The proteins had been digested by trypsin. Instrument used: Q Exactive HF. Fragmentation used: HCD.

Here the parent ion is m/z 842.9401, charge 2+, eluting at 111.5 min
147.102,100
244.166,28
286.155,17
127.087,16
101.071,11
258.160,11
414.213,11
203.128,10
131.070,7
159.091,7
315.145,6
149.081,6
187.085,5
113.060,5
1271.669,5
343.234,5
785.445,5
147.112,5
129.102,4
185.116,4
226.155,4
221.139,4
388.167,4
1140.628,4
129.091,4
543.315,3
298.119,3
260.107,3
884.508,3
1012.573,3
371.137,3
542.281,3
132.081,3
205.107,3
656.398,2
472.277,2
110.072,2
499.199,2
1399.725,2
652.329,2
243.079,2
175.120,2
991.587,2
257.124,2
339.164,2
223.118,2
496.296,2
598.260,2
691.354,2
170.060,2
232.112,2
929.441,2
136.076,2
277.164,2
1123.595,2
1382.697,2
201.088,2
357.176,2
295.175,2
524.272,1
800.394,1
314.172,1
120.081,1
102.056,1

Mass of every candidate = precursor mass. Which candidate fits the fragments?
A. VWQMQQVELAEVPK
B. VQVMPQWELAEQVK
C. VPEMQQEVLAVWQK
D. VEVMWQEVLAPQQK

Best fit: A
Matching the b and y ions to the spectrum gives 14 for A, 1 for B, 1 for C and 1 for D.

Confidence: 99%
Peak annotations: y1+ = 147.112; y2+ = 244.166; y3+ = 343.234; y4+ = 472.277; y5+ = 543.315; y6+ = 656.398; y7+ = 785.445; y8+ = 884.508; y9+ = 1012.573; y10+ = 1140.628; y11+ = 1271.669; y12+ = 1399.725; b2+ = 286.155; b3+ = 414.213; y1-H2O+ = 129.102; y2-H2O+ = 226.155; y10-NH3+ = 1123.595; y12-NH3+ = 1382.697; a2+ = 258.160; int(ELA) = 314.172; int(QVE-H2O) = 339.164; int(QVE) = 357.176; int(QMQ) = 388.167; Q immonium = 101.071; E immonium = 102.056; W immonium = 159.091